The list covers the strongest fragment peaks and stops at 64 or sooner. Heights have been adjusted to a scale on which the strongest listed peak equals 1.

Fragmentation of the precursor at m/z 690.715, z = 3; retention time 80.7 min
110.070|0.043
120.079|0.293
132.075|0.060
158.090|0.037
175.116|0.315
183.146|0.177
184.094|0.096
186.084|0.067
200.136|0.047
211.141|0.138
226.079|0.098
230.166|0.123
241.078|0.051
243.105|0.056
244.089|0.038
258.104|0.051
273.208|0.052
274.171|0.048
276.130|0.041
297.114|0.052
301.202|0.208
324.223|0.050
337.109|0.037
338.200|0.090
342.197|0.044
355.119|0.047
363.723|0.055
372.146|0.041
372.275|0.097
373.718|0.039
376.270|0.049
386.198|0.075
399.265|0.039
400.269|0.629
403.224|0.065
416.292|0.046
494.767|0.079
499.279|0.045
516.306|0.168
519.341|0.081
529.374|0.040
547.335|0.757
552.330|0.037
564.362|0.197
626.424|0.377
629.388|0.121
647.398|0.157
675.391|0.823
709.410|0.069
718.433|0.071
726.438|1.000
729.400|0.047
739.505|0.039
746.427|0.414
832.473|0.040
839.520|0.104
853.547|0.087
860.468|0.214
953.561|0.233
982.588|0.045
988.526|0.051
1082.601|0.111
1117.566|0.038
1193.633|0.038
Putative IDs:
1) (+229.16)-AVFQANQENLPILK(+100.02)R [high, 90%]
Calculated monoisotopic mass: 2069.1472 Da
Intensity explained: 82%
Backbone bonds with an ion: 14 of 14
From protein: Sodium/potassium-transporting ATPase subunit alpha-1 (Atp1a1, Q8VDN2)
Residues: 431-445
Residues the ladder does not order: none
Explained peaks: imm. F (120.079), y1-NH3 (158.090), y1 (175.116), internal LP-CO (183.146), internal AN (186.084), internal LP (211.141), internal EN-H2O (226.079), intact tag (230.166), internal NQ (243.105), internal EN (244.089), internal QE (258.104), a1 (273.208), internal FQ (276.130), b1 (301.202), internal LPI (324.223), internal LK(+100.02) (342.197), y5^2+ (363.723), internal NQE (372.146), a2 (372.275), y2-NH3 (386.198), b2 (400.269), y2 (403.224), y3-NH3 (499.279), y3 (516.306), a3 (519.341), b3 (547.335), internal PILK(+100.02) (552.330), y4 (629.388), a4 (647.398), b4 (675.391), y5-NH3 (709.410), a5 (718.433), y5 (726.438), b5-NH3 (729.400), b5 (746.427), a6 (832.473), y6 (839.520), b6 (860.468), y7 (953.561), b7 (988.526), y8 (1082.601), b8 (1117.566), y9-NH3 (1193.633)

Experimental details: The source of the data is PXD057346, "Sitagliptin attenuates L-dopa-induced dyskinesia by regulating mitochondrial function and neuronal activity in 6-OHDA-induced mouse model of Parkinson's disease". The biological material was derived from Mus musculus. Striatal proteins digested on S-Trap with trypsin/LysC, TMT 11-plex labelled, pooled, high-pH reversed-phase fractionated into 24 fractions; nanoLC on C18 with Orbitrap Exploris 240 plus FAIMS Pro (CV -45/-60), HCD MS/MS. Experimental condition: run type: fraction series; material: striatum; mixed conditions: vehicle + L-dopa and sitagliptin + L-dopa; fraction: fraction 01. Peptides were generated by digestion with trypsin. The mass spectrometer used was Orbitrap Exploris 240, with HCD as the fragmentation method.